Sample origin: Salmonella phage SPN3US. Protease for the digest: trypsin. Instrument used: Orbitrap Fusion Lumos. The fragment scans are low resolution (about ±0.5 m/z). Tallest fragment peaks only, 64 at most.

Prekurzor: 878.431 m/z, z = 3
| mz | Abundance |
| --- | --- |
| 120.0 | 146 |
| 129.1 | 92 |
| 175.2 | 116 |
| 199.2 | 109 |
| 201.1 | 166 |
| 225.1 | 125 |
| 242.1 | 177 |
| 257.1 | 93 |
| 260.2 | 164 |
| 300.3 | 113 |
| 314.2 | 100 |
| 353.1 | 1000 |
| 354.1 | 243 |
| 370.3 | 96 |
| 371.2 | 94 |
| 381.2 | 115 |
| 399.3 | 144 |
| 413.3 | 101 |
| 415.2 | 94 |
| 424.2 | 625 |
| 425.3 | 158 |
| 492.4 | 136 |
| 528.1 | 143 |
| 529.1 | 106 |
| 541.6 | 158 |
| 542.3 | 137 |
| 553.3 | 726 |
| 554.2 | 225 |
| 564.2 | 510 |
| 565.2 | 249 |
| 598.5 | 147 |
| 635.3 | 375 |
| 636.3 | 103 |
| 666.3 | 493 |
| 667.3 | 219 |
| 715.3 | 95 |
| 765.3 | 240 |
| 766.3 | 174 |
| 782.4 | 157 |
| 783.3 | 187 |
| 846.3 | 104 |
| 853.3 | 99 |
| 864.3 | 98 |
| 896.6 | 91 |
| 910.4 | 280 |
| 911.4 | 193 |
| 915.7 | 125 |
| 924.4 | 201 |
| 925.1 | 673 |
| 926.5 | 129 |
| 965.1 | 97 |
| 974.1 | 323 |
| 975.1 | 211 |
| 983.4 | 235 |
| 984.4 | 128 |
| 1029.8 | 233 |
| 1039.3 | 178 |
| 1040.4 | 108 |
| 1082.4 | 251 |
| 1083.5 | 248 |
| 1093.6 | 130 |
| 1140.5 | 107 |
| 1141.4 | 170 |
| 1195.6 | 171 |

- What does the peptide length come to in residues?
  The peptide is 24 residues long.

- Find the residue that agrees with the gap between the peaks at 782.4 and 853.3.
  Subtraction gives 70.9, which matches the residue mass of alanine (A) (71.0).

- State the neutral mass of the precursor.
  A neutral mass of 2632.271 Da follows from (m/z − 1.00728) × 3.

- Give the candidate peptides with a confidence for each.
  [-17.0265]-QLQAEIVVSLVDSQTEGAM[+15.9949]APYER (0.99)

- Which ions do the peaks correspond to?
  175.2 [y1], 225.1 [b2], 353.1 [b3], 354.1 [b3 13C], 424.2 [b4], 425.3 [b4 13C], 553.3 [b5], 554.2 [b5 13C], 564.2 [y4], 565.2 [y4 13C], 635.3 [y5], 636.3 [y5 13C], 666.3 [b6], 667.3 [b6 13C], 765.3 [b7], 782.4 [y6], 853.3 [y7], 910.4 [y8], 911.4 [y8 13C], 1039.3 [y9], 1040.4 [y9 13C], 1140.5 [y10]

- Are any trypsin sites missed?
  No.

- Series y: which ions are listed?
  y1, y4, y5, y6, y7, y8, y9 and y10.

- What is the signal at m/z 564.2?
  m/z 564.2 is assigned as y4, that is, the last 4 residues (PYER), charge 1+.